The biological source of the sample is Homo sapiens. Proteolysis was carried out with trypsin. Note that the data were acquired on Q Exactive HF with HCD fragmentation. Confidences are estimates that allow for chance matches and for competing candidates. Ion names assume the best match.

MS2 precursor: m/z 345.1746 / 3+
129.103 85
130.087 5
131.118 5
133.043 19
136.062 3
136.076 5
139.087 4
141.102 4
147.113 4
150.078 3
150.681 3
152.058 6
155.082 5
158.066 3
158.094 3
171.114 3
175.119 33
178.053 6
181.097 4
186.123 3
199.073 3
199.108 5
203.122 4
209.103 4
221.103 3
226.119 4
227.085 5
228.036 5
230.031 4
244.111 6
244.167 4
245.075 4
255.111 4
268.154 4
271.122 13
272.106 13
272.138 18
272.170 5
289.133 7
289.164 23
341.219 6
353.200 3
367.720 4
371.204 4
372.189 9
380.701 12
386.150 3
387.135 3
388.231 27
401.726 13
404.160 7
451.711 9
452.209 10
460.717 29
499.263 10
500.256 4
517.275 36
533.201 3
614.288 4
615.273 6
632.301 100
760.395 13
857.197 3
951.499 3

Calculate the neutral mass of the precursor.
Multiplying (m/z − 1.00728) by 3 gives a neutral mass of 1032.502 Da.

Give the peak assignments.
175.119 is y1 +R; 289.164 is y2 +N; 388.231 is y3 +V; 517.275 is y4 +E; 632.301 is y5 +D; 760.395 is y6 +K; 380.701 is y6^2; 460.717 is y7^2 +C[Carbamidomethyl]; 158.094 is y1-NH3; 272.138 is y2-NH3; 371.204 is y3-NH3; 499.263 is y4-H2O; 614.288 is y5-H2O; 615.273 is y5-NH3; 372.189 is y6-NH3^2; 451.711 is y7-H2O^2; 452.209 is y7-NH3^2; 289.133 is internal C[Carbamidomethyl]K; 404.160 is internal C[Carbamidomethyl]KD; 533.201 is internal C[Carbamidomethyl]KDE; 133.043 is imm. C(cam)

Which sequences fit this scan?
1. IC[Carbamidomethyl]KDEVNR	confident

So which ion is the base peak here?
The peak at m/z 632.301 is y5: the last 5 residues (DEVNR), charge 1+.

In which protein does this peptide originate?
Dystrophin (DMD, P11532), residues 872 to 879.

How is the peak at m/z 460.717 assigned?
m/z 460.717 = y7^2; the last 7 residues (CKDEVNR), charge 2+.

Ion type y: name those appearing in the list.
y1, y2, y3, y4, y5, y6 and y7.